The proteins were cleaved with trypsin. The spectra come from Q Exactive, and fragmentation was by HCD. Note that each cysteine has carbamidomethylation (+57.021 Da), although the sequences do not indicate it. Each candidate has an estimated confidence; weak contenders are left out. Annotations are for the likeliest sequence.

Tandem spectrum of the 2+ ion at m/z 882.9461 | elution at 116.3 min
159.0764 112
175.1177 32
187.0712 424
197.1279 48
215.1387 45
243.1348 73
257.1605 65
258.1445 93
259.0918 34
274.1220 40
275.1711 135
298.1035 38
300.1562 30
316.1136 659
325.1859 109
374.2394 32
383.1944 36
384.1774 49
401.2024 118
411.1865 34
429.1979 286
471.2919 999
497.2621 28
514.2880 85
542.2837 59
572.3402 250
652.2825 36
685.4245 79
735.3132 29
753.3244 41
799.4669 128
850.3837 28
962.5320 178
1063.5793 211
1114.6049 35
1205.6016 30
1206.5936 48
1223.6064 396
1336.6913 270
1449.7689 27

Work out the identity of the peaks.
y2+ at 275.1711, y3+ at 374.2394, y4+ at 471.2919, y5+ at 572.3402, y6+ at 685.4245, y7+ at 799.4669, y8+ at 962.5320, y9+ at 1063.5793, y10+ at 1223.6064, y11+ at 1336.6913, y12+ at 1449.7689, b2+ at 187.0712, b3+ at 316.1136, b4+ at 429.1979, b5+ at 542.2837, y2-H2O+ at 257.1605, y2-NH3+ at 258.1445, y10-H2O+ at 1205.6016, b3-H2O+ at 298.1035, b4-H2O+ at 411.1865, a2+ at 159.0764, a4+ at 401.2024, a5+ at 514.2880, internal PV at 197.1279, internal LT at 215.1387, internal EI at 243.1348, internal EE at 259.0918, internal LC at 274.1220, internal PVQ at 325.1859

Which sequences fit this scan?
GEEILCTYNLTPVQK, 0.99

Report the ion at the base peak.
The peak at m/z 471.2919 comes from y4+, that is, the last 4 residues (PVQK), charge 1+.

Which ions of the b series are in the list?
b2, b3, b4 and b5.

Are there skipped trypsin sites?
None present.